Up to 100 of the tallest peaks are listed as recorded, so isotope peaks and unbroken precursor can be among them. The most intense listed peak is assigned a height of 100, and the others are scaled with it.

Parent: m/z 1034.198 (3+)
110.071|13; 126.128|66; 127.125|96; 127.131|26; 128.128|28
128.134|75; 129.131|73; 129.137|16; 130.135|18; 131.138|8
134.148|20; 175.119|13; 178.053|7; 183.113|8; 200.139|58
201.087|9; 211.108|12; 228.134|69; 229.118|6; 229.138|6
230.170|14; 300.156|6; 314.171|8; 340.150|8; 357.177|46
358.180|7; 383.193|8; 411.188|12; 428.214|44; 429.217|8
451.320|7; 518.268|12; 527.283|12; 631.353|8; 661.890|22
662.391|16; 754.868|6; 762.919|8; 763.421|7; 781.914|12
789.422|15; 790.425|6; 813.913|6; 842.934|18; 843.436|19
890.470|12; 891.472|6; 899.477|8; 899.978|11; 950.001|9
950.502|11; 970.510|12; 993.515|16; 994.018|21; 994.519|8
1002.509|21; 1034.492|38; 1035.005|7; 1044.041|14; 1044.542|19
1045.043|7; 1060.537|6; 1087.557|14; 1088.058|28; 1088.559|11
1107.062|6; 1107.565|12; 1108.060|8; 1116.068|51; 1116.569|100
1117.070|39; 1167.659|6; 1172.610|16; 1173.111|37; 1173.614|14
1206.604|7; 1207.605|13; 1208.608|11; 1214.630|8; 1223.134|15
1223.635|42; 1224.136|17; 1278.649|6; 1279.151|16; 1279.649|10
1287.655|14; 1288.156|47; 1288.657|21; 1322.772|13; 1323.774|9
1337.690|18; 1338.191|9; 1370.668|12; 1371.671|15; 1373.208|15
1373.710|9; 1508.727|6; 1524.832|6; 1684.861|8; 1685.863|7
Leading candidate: NLEAVETLGSTSTIC(+57.02)SDK(+304.21)TGTLTQNR - almost certain
Theoretical neutral mass: 3099.5679 Da
Intensity explained: 81%
Cleavages seen: 20 of 25
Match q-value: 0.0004
Order not shown by the fragments: N1-L2, S16-D17, G20-T21, T23-N25
Matched peaks:
reporter ion 126.128
reporter ion 127.125
reporter ion 127.131
reporter ion 128.128
reporter ion 128.134
reporter ion 129.131
reporter ion 129.137
reporter ion 130.135
reporter ion 131.138
reporter ion 134.148
y1 175.119
a2 200.139
int(EA) 201.087
b2-NH3 211.108
b2 228.134
int(VE) 229.118
b2 M+1 229.138
int(EAV) 300.156
int(LEA) 314.171
b3-NH3 340.150
b3 357.177
b3 M+1 358.180
b4-NH3 411.188
b4 428.214
b4 M+1 429.217
y4 518.268
b5 527.283
y5 631.353
y9++ 661.890
y9++ M+1 662.391
y11++ 762.919
y11++ M+1 763.421
y7 789.422
y7 M+1 790.425
y12++ 842.934
y12++ M+1 843.436
y8 890.470
y8 M+1 891.472
y13++ 899.477
y13++ M+1 899.978
y14++ 950.001
y14++ M+1 950.502
y15++ 993.515
y15++ M+1 994.018
y15++ M+2 994.519
y16++ 1044.041
y16++ M+1 1044.542
y16++ M+2 1045.043
y17++ 1087.557
y17++ M+1 1088.058
y17++ M+2 1088.559
y18-H2O++ 1107.062
y18-H2O++ M+1 1107.565
y18-H2O++ M+2 1108.060
y18++ 1116.068
y18++ M+1 1116.569
y18++ M+2 1117.070
y19++ 1172.610
y19++ M+1 1173.111
y19++ M+2 1173.614
y20-NH3++ 1214.630
y20++ 1223.134
y20++ M+1 1223.635
y20++ M+2 1224.136
y21-H2O++ 1278.649
y21-NH3++ 1279.151
y21-NH3++ M+1 1279.649
y21++ 1287.655
y9 1322.772
y9 M+1 1323.774
y11 1524.832
y12 1684.861
y12 M+1 1685.863

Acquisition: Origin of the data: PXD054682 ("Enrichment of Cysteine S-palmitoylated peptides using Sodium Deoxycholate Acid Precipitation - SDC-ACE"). The study's record names Acyrthosiphon pisum and Mus musculus. Sample details: material: tissue membrane protein fraction (pooled TMT mix of six tissues); tmt channels: kidney, heart, brain, liver, brown adipose tissue, white adipose tissue (2 replicates each), tissue mixture; extract: SDC-ACE enriched de-palmitoylated peptides; method: TMTpro labelling, high pH RP fractionation, Orbitrap Exploris 480, HCD; fraction: high pH fraction 05. The peptides come from proteins digested with trypsin. The technique used to fragment the peptides was HCD.